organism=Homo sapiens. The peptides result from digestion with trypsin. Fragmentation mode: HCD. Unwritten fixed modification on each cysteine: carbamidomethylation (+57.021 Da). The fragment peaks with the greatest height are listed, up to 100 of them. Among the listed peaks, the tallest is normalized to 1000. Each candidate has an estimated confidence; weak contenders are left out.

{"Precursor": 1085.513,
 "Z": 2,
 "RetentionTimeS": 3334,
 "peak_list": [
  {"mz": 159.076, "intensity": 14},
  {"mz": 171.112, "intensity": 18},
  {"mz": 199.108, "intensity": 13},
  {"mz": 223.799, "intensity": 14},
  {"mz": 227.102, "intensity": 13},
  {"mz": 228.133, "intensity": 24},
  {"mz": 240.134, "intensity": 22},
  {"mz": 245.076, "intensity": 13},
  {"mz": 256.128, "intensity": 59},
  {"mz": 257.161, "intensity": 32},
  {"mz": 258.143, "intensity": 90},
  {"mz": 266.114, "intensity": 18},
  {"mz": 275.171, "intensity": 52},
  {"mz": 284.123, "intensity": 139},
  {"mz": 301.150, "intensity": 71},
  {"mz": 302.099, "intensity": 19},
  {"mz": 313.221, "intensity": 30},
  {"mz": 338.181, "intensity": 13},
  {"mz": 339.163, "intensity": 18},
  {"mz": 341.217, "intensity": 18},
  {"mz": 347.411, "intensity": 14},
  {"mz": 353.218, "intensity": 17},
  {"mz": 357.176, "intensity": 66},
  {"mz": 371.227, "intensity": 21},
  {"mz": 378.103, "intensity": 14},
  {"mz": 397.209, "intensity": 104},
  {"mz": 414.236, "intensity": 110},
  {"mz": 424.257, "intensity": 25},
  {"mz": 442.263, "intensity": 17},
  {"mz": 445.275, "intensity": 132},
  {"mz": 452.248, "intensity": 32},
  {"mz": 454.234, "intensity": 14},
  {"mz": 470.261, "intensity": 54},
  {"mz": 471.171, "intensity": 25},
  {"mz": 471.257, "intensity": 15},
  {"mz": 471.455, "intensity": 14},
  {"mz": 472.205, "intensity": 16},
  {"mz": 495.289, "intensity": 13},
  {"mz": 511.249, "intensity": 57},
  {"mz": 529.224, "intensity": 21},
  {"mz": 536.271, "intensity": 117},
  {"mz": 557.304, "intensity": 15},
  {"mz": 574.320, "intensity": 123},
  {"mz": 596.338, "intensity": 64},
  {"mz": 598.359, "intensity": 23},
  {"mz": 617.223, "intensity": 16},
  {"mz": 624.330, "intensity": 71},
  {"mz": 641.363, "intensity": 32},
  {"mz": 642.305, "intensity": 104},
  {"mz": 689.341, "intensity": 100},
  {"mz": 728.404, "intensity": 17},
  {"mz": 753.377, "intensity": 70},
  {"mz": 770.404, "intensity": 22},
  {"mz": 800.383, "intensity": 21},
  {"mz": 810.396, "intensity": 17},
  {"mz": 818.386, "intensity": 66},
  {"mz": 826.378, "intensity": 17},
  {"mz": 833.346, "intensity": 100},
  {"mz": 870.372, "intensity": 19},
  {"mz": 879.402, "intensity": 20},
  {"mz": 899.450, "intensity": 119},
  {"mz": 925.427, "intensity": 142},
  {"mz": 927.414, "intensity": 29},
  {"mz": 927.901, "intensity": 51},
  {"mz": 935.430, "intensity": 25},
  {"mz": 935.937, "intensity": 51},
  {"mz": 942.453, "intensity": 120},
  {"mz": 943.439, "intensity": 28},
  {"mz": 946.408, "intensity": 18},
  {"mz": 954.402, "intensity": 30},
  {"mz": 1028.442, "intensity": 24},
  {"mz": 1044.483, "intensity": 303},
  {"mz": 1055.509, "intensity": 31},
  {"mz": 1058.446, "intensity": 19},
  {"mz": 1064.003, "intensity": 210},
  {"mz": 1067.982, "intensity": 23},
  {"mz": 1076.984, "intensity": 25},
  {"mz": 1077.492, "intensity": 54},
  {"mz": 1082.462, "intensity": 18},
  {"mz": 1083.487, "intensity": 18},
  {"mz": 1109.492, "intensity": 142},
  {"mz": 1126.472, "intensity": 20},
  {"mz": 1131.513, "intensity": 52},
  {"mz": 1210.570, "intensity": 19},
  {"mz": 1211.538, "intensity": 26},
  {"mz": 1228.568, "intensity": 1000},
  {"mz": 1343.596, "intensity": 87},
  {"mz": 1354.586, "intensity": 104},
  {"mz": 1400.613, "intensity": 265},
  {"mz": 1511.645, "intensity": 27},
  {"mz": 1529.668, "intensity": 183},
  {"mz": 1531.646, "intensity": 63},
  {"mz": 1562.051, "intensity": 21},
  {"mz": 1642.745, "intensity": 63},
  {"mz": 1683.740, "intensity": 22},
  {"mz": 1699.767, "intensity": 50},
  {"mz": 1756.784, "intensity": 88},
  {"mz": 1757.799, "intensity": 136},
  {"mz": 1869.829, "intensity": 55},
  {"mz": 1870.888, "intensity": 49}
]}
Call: (+43.01)-KELGGLEGDPSPEEDEGIQK
Estimated confidence: 99%
Calculated monoisotopic mass: 2169.0073 Da; From protein: Protein canopy homolog 3 (CNPY3, Q9BT09); Species: Homo sapiens; Precursor neutral mass: 2169.011 Da; Residues the ladder does not order: K1-E2, P12-E13, G17-I18, Q19-K20
Assignments:
ion	m/z
y2 +QK	275.171
y4 +GI	445.275
y5 +E	574.320
y6 +D	689.341
y7 +E	818.386
y9 +PE	1044.483
y10 +S	1131.513
y11 +P	1228.568
y12 +D	1343.596
y13 +G	1400.613
y14 +E	1529.668
y15 +L	1642.745
y16 +G	1699.767
y17 +G	1756.784
y18++ +L	935.430
b2 +(+43.01)-KE	301.150
b3 +L	414.236
b4 +G	471.257
b6 +GL	641.363
b7 +E	770.404
b9 +GD	942.453
y2-H2O	257.161
y2-NH3	258.143
y3-NH3	371.227
y7-H2O	800.383
y11-H2O	1210.570
y11-NH3	1211.538
y14-H2O	1511.645
y17-NH3++	870.372
b2-NH3	284.123
b3-NH3	397.209
b4-NH3	454.234
b5-NH3	511.249
b6-NH3	624.330
b7-NH3	753.377
b8-NH3	810.396
b9-NH3	925.427
parent-NH3++	1076.984
int. LG	171.112
int. PE-CO	199.108
int. PE	227.102
int. LGG	228.133
int. ED	245.076
int. EGD	302.099
int. LGGL	341.217
int. ELGG	357.176
int. PEED	471.171
y18++ iso1	935.937
parent-NH3++ iso1	1077.492
y17 iso1	1757.799